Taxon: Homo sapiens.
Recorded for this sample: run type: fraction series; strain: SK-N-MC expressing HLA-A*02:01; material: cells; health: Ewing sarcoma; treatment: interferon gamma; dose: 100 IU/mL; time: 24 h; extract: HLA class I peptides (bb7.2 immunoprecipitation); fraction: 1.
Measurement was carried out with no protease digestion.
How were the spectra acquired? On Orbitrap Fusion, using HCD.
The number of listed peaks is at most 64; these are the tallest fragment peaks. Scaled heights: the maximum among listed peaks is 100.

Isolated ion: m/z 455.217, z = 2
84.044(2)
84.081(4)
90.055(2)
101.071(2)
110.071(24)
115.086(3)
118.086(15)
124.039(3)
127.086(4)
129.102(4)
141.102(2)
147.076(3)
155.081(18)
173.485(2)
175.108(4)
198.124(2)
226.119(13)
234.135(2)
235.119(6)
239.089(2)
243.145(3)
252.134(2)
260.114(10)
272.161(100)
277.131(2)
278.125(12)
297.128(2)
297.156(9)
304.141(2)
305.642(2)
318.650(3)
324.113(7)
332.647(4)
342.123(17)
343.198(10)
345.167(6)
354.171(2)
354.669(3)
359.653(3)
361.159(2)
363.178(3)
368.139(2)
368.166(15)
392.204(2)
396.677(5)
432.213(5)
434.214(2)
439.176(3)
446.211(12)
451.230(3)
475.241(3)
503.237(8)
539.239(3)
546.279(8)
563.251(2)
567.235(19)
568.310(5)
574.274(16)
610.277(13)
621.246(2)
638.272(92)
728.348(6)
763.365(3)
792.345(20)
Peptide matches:
1. GM[+15.9949]HPQAPGV, very strong
Calculated mass: 908.4174 Da
Bond coverage: 6 of 8
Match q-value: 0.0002
Fragment assignments:
84.044(2) = Imm-Q-NH3
84.081(4) = ?
90.055(2) = ?
101.071(2) = Imm-Q
110.071(24) = Imm-H
115.086(3) = ?
118.086(15) = y1
124.039(3) = ?
127.086(4) = internal PG-CO
129.102(4) = ?
141.102(2) = ?
147.076(3) = ?
155.081(18) = internal PG
173.485(2) = ?
175.108(4) = y2
198.124(2) = internal PQ-CO
226.119(13) = internal PQ
234.135(2) = ?
235.119(6) = internal HP
239.089(2) = ?
243.145(3) = ?
252.134(2) = ?
260.114(10) = ?
272.161(100) = y3
277.131(2) = ?
278.125(12) = b3-CH4SO
297.128(2) = ?
297.156(9) = internal PQA
304.141(2) = ?
305.642(2) = ?
318.650(3) = ?
324.113(7) = b3-H2O
332.647(4) = ?
342.123(17) = b3
343.198(10) = y4
345.167(6) = ?
354.171(2) = ?
354.669(3) = ?
359.653(3) = b7-NH3++
361.159(2) = ?
363.178(3) = internal HPQ
368.139(2) = ?
368.166(15) = b7++
392.204(2) = ?
396.677(5) = b8++
432.213(5) = ?
434.214(2) = internal HPQA
439.176(3) = b4
446.211(12) = precursor-H2O++
451.230(3) = internal PQAPG
475.241(3) = ?
503.237(8) = b5-CH4SO
539.239(3) = a5
546.279(8) = ?
563.251(2) = ?
567.235(19) = b5
568.310(5) = y6
574.274(16) = b6-CH4SO
610.277(13) = a6
621.246(2) = b6-NH3
638.272(92) = b6
728.348(6) = b8-CH4SO
763.365(3) = ?
792.345(20) = b8